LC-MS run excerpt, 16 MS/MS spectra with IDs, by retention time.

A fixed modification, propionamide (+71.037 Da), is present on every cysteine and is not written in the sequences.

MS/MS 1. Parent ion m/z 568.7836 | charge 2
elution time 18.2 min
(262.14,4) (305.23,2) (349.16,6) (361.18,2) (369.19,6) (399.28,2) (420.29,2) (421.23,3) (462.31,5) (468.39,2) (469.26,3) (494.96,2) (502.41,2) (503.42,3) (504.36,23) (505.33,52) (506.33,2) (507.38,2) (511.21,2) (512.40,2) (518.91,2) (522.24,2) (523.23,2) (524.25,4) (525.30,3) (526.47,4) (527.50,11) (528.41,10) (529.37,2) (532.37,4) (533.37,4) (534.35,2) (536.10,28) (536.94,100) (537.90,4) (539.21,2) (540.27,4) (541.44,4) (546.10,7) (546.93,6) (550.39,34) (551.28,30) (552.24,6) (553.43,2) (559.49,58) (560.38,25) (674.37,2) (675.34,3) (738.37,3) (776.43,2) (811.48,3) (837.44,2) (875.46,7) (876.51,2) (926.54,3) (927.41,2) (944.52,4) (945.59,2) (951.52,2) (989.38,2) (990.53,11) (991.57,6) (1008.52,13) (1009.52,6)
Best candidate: KGNVM[+15.9949]ETVDK
Estimated probability: 99%
Close rivals: nothing close
Explained peaks: y2 = 262.14, b4 = 399.28, y4 = 462.31, precursor-H2O^2 = 559.49, b6 = 675.34, y6 = 738.37, b7 = 776.43, b8 = 875.46, b8 iso1 = 876.51, y8 = 951.52, b9 = 990.53, y9 = 1008.52, y9 iso1 = 1009.52

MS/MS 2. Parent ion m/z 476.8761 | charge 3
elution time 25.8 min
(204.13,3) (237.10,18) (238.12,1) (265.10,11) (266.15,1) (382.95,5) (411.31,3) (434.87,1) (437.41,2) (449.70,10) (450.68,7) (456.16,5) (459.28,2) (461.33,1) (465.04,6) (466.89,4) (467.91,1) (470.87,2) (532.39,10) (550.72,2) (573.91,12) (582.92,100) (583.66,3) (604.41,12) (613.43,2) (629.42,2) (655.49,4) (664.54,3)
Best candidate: TYTIEAM[+15.9949]M[+15.9949]HDGK
Estimated probability: 99%
Close rivals: nothing close
Explained peaks: y2 = 204.13, a2 = 237.10, b2 = 265.10, y7^2 = 411.31, y4 = 456.16, y9^2 = 532.39, y10-H2O^2 = 573.91, y10^2 = 582.92, b10-H2O^2 = 604.41, b10^2 = 613.43, y11^2 = 664.54

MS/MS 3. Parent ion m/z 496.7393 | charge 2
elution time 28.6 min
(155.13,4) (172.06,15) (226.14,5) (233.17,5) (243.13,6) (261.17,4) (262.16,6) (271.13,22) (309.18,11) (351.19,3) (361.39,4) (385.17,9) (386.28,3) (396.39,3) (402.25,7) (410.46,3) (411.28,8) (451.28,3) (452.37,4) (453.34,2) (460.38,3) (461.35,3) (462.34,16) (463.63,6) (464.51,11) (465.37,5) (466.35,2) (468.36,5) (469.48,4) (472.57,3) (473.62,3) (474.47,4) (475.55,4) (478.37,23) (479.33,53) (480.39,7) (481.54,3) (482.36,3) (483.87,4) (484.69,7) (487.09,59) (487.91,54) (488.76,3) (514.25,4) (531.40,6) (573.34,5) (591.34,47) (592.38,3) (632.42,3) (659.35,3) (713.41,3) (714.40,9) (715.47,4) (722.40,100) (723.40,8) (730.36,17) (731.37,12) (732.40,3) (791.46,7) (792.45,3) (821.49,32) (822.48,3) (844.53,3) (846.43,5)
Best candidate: GNVMETVDK
Estimated probability: 99%
Close rivals: nothing close
Explained peaks: b2-NH3 = 155.13, b2 = 172.06, a3 = 243.13, y2 = 262.16, b3 = 271.13, y3 = 361.39, b4-NH3 = 385.17, b4-NH3 iso1 = 386.28, b4 = 402.25, y4 = 462.34, b5-NH3 = 514.25, b5 = 531.40, y5-H2O = 573.34, y5 = 591.34, y5 iso1 = 592.38, b6 = 632.42, b7-H2O = 713.41, b7-NH3 = 714.40, b7-NH3 iso1 = 715.47, y6 = 722.40, y6 iso1 = 723.40, y7 = 821.49, y7 iso1 = 822.48, b8 = 846.43

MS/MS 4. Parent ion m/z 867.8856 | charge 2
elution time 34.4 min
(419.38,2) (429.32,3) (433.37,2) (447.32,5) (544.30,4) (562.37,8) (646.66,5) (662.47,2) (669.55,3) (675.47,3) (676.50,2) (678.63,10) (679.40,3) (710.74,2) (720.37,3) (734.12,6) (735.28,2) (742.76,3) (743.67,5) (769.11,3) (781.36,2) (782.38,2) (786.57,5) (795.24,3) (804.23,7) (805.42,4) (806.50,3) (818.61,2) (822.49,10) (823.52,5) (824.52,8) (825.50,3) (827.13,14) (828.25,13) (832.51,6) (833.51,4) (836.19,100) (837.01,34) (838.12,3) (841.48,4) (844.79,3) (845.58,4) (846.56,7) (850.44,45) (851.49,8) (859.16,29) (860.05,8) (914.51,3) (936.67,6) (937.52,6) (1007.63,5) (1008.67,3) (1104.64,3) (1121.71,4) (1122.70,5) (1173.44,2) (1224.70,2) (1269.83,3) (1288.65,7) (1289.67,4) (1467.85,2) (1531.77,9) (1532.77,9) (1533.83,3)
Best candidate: YSESM[+15.9949]NANFIDKDGK
Estimated probability: 99%
Close rivals: nothing close
Explained peaks: y4-H2O = 429.32, y4 = 447.32, y5-H2O = 544.30, y5 = 562.37, y6 = 675.47, y12^2 = 678.63, b7-H2O = 781.36, b7-NH3 = 782.38, y7 = 822.49, y7 iso1 = 823.52, precursor-H2O^2 = 859.16, y8 = 936.67, y9 = 1007.63, y9 iso1 = 1008.67, y10-NH3 = 1104.64, y10 = 1121.71, b11 = 1288.65, b11 iso1 = 1289.67, y13-NH3 = 1467.85, b13 = 1531.77, b13 iso1 = 1532.77

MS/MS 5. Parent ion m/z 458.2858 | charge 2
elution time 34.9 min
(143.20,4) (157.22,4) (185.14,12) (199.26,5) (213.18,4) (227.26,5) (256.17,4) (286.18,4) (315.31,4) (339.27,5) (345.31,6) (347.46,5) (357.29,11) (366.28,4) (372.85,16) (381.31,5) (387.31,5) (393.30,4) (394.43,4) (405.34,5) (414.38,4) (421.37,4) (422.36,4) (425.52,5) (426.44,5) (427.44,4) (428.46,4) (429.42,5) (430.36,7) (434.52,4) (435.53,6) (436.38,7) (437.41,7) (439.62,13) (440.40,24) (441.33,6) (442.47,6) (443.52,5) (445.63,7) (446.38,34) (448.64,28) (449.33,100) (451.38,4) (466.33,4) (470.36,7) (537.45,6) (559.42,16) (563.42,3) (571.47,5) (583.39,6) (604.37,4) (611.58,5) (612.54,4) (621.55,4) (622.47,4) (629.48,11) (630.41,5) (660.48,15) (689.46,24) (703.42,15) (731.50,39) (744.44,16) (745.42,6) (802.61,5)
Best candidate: LAATITVAR
Estimated probability: 99%
Close rivals: nothing close
Explained peaks: b2 = 185.14, b3 = 256.17, b4-H2O = 339.27, y3 = 345.31, b4 = 357.29, y4 = 446.38, precursor-H2O^2 = 449.33, b5 = 470.36, y5 = 559.42, b6 = 571.47, y6 = 660.48, y7 = 731.50, y8 = 802.61

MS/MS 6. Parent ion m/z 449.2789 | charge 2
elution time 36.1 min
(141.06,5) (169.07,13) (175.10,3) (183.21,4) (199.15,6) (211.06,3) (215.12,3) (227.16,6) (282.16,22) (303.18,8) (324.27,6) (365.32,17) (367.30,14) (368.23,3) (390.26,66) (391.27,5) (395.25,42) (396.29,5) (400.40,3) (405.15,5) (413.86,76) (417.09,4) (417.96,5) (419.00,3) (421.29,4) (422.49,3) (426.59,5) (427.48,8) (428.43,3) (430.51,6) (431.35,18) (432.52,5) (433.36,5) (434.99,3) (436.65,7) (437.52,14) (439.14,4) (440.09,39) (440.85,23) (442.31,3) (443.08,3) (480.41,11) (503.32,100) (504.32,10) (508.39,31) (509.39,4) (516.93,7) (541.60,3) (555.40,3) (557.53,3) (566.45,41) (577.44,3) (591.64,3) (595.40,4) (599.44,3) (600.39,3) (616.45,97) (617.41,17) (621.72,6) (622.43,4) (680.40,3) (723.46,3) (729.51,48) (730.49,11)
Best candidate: APILLSQR
Estimated probability: 99%
Close rivals: nothing close
Explained peaks: a2 = 141.06, b2 = 169.07, y1 = 175.10, b3 = 282.16, y2 = 303.18, y6^2 = 365.32, a4 = 367.30, y3 = 390.26, y3 iso1 = 391.27, b4 = 395.25, b4 iso1 = 396.29, y7^2 = 413.86, precursor-H2O^2 = 440.09, a5 = 480.41, y4 = 503.32, y4 iso1 = 504.32, b5 = 508.39, b5 iso1 = 509.39, b6-H2O = 577.44, b6 = 595.40, y5 = 616.45, y5 iso1 = 617.41, b7 = 723.46, y6 = 729.51, y6 iso1 = 730.49

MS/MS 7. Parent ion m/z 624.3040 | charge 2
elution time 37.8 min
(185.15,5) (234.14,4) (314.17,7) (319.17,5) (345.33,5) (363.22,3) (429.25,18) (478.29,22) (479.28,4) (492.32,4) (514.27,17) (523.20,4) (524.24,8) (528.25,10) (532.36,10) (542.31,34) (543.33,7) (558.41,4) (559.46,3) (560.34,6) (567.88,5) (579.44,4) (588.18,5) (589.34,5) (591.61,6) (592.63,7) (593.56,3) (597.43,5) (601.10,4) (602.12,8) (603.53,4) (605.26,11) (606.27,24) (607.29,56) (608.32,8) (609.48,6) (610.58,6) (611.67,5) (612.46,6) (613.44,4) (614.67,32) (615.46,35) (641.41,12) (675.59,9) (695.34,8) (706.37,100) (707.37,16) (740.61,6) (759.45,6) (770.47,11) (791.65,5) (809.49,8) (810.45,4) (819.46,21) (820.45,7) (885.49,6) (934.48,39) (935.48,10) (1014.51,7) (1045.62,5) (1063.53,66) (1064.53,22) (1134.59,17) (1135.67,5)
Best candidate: IAEDIVEDESK
Estimated probability: 99%
Close rivals: nothing close
Explained peaks: b2 = 185.15, y2 = 234.14, b3 = 314.17, y3 = 363.22, b4 = 429.25, y4 = 478.29, y4 iso1 = 479.28, b5-H2O = 524.24, y9^2 = 532.36, b5 = 542.31, b5 iso1 = 543.33, y10^2 = 567.88, y5 = 607.29, y5 iso1 = 608.32, precursor-H2O^2 = 615.46, b6 = 641.41, y6 = 706.37, y6 iso1 = 707.37, b7 = 770.47, y7 = 819.46, y7 iso1 = 820.45, b8 = 885.49, y8 = 934.48, y8 iso1 = 935.48, b9 = 1014.51, y9 = 1063.53, y9 iso1 = 1064.53, y10 = 1134.59, y10 iso1 = 1135.67

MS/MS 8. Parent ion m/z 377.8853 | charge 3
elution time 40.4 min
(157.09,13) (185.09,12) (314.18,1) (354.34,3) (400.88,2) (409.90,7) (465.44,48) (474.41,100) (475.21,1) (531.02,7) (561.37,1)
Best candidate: ALEEKPGFIK
Estimated probability: 90%
Close rivals: nothing close
Explained peaks: a2 = 157.09, b2 = 185.09, b3 = 314.18, y7-H2O^2 = 400.88, y7^2 = 409.90, y8-H2O^2 = 465.44, y8^2 = 474.41, y9^2 = 531.02, y5 = 561.37

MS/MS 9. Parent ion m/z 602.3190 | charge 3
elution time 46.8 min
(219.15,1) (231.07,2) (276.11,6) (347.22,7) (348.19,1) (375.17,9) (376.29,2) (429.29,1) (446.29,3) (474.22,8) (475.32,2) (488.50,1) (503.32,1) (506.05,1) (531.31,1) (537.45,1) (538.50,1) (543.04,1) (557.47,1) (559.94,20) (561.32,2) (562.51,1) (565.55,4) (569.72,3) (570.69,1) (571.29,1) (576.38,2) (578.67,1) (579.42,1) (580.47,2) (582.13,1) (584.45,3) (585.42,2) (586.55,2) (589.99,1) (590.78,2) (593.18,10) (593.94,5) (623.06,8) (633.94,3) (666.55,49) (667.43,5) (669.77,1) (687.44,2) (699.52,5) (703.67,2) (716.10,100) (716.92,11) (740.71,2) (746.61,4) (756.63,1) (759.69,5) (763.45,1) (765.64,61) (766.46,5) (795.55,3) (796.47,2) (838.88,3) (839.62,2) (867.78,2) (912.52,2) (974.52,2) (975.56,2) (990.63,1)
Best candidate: AGFVVSDSNIKPDNTLK
Estimated probability: 99%
Close rivals: nothing close
Explained peaks: b3 = 276.11, a4 = 347.22, b4 = 375.17, b4 iso1 = 376.29, a5 = 446.29, b5 = 474.22, b11^2 or y15^3 = 559.94, b6 = 561.32, b6 iso1 = 562.51, y10^2 = 565.55, y11^2 = 623.06, y12^2 = 666.55, y13^2 = 716.10, y14^2 = 765.64, y15^2 = 838.88, y16^2 = 867.78

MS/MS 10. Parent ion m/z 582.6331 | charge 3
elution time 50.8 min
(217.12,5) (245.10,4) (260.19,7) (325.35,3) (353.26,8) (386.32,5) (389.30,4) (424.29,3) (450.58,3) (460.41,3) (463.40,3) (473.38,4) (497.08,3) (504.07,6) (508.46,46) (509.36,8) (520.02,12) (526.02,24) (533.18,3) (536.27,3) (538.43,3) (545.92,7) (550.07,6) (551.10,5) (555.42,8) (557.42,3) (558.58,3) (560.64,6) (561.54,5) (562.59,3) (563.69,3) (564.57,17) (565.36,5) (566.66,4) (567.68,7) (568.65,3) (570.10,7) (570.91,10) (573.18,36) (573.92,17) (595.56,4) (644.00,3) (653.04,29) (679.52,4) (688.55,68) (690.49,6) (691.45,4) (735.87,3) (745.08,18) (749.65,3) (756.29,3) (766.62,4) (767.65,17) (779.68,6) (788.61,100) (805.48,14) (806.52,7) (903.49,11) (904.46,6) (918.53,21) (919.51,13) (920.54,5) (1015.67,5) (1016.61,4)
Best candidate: GISIADVM[+15.9949]TAGTHTISR
Estimated probability: 99%
Close rivals: nothing close
Explained peaks: b4-H2O = 353.26, b5-H2O = 424.29, y15^3 = 526.02, y10^2 = 545.92, b6 = 557.42, y12^2 = 653.04, y13^2 = 688.55, y14^2 = 745.08, y15^2 = 788.61

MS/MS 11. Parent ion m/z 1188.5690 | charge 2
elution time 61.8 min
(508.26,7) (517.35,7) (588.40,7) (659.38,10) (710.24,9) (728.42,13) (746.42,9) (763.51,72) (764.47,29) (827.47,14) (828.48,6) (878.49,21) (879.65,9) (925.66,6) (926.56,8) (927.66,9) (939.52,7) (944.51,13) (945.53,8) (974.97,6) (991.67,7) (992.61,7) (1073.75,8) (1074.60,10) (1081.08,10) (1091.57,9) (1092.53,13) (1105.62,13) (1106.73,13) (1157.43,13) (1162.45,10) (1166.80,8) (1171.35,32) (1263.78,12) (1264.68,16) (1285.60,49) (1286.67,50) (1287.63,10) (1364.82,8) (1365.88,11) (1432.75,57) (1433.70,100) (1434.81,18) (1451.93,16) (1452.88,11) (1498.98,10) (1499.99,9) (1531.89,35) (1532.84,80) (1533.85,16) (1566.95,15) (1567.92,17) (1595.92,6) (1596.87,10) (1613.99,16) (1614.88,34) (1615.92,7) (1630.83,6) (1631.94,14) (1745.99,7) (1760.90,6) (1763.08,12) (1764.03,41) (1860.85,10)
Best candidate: VDLTANPVDSTGTNLDPSAEGFR
Estimated probability: 99%
Close rivals: nothing close
Explained peaks: y4 = 508.26, y7-NH3 = 746.42, y7 = 763.51, y7 iso1 = 764.47, y8 = 878.49, y8 iso1 = 879.65, b9 = 925.66, y9 = 991.67, y10 = 1105.62, y12 = 1263.78, y13 = 1364.82, y14 = 1451.93, y14 iso1 = 1452.88, b15 = 1498.98, b15 iso1 = 1499.99, y15 = 1566.95, y15 iso1 = 1567.92, b16-H2O = 1595.92, b16-NH3 = 1596.87, b16 = 1613.99, y17-NH3 = 1745.99, y17 = 1763.08

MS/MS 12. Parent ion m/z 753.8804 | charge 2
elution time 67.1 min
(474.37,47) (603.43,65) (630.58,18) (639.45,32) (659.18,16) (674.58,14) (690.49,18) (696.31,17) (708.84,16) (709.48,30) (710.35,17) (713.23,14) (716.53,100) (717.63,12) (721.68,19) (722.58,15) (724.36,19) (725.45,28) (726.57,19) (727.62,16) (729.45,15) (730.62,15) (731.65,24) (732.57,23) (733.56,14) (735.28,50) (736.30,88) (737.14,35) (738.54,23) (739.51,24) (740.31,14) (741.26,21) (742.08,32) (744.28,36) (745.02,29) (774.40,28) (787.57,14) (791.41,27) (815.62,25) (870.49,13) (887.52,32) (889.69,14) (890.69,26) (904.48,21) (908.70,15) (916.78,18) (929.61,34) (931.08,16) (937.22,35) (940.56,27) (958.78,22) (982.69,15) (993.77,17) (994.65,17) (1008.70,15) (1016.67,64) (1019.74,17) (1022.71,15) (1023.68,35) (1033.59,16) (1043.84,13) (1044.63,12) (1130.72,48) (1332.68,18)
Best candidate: DNFNSNVIESIVR
Estimated probability: 99%
Close rivals: nothing close
Explained peaks: y4 = 474.37, y5 = 603.43, y11^2 = 639.45, y6 = 716.53, y6 iso1 = 717.63, precursor-H2O^2 = 745.02, b7-NH3 = 774.40, b7 = 791.41, y7 = 815.62, b8 = 904.48, y8 = 929.61, y9 = 1016.67, b9 = 1033.59, y10 = 1130.72, b12 = 1332.68

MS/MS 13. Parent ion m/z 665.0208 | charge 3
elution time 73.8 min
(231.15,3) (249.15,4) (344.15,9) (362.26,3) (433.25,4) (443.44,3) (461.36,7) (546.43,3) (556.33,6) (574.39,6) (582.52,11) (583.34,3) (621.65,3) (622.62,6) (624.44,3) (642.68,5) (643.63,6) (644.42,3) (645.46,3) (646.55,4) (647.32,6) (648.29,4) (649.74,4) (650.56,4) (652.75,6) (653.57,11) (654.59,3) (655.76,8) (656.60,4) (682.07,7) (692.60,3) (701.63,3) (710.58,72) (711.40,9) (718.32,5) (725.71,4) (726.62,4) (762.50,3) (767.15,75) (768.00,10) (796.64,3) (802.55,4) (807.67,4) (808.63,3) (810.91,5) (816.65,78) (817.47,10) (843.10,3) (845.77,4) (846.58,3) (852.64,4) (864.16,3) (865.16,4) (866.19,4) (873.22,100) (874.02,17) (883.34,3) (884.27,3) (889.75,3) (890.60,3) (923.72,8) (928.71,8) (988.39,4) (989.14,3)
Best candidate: FTIVIGDDELKNDTATLK
Estimated probability: 99%
Close rivals: nothing close
Explained peaks: b2 = 249.15, b3-H2O or y3-NH3 = 344.15, b3 = 362.26, b4 = 461.36, b5-H2O = 556.33, b5 = 574.39, y16^3 = 582.52, y11^2 = 624.44, y13^2 = 710.58, y7 = 762.50, y14^2 = 767.15, y15^2 = 816.65, y16^2 = 873.22, y8 = 890.60, y17^2 = 923.72

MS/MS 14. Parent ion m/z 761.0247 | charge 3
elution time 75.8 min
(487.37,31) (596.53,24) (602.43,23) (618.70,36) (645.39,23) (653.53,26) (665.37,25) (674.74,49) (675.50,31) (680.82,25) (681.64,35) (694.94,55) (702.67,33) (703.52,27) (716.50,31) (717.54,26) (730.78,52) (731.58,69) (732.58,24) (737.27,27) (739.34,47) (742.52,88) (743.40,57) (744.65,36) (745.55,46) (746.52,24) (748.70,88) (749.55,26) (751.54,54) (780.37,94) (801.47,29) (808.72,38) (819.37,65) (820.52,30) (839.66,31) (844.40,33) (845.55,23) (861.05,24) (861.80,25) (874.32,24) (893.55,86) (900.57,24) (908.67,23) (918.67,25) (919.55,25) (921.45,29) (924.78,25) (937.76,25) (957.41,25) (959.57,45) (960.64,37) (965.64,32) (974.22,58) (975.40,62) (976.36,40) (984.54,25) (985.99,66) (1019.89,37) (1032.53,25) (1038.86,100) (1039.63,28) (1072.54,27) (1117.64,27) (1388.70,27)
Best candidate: FYEYGIDKDSGLIDFDEVR
Estimated probability: 90%
Close rivals: nothing close
Explained peaks: y5 = 665.37, b12^2 = 694.94, b13^2 = 751.54, y6 = 780.37, b14^2 = 808.72, y7 = 893.55, y16^2 = 921.45, y17^2 = 985.99, b12 = 1388.70

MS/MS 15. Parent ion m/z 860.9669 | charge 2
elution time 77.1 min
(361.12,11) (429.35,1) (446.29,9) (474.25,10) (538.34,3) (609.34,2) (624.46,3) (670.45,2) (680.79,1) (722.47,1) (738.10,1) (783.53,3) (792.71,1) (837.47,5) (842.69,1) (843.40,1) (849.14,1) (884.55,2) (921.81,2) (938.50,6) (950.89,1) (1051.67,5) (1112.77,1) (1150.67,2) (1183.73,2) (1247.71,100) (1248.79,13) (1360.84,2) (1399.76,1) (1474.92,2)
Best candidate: FVNIPVITDIASEFR
Estimated probability: 99%
Close rivals: nothing close
Explained peaks: b3 = 361.12, a4 = 446.29, b4 = 474.25, y4 = 538.34, y5 = 609.34, y11^2 = 624.46, b6 = 670.45, y6 = 722.47, b7 = 783.53, y7 = 837.47, b8 = 884.55, y8 = 938.50, y9 = 1051.67, b10 = 1112.77, y10 = 1150.67, b11 = 1183.73, y11 = 1247.71, y11 iso1 = 1248.79, y12 = 1360.84, b13 = 1399.76, y13 = 1474.92

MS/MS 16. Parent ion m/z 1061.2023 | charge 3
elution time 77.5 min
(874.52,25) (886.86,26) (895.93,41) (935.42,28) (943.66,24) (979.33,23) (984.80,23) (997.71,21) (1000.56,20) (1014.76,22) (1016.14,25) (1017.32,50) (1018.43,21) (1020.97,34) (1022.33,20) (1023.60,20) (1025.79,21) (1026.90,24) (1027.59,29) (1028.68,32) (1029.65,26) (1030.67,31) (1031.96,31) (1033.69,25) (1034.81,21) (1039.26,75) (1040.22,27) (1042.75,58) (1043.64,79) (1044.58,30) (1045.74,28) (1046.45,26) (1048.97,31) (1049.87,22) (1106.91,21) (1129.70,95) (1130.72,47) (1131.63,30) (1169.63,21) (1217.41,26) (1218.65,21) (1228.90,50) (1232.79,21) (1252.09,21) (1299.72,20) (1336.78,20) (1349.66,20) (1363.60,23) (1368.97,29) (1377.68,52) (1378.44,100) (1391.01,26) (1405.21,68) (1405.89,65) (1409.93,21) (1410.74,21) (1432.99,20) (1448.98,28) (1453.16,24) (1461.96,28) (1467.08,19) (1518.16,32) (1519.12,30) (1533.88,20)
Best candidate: TLNVPFAMADATSLTEAGYVGEDVENILLK
Estimated probability: 90%
Close rivals: nothing close
Explained peaks: b8 = 874.52, b18^2 = 895.93, y8 = 943.66, y10 = 1129.70, y10 iso1 = 1130.72, y11 = 1228.90, b12 = 1232.79, y26^2 = 1377.68, b27^2 = 1405.21, b14 = 1432.99, y13 = 1448.98, b28^2 = 1461.96, b15 = 1533.88

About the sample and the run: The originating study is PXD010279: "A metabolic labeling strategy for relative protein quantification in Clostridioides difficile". The analysed material came from Clostridioides difficile 630. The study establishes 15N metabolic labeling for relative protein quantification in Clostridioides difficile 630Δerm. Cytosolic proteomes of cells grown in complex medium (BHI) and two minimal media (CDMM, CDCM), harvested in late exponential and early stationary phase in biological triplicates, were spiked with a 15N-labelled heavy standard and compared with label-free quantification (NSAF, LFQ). Sample details: strain: 630Δerm; material: cells; extract: cytosolic protein fraction; medium: brain heart infusion (BHI) complex medium; time: late exponential phase; internal standard: 15N-labelled cells grown on 15N-CDCM. Digestion protease: trypsin. The fragmentation method was CID, and the measurements were made on LTQ Orbitrap Velos. Low-resolution MS/MS; allow 0.5 m/z on fragment masses.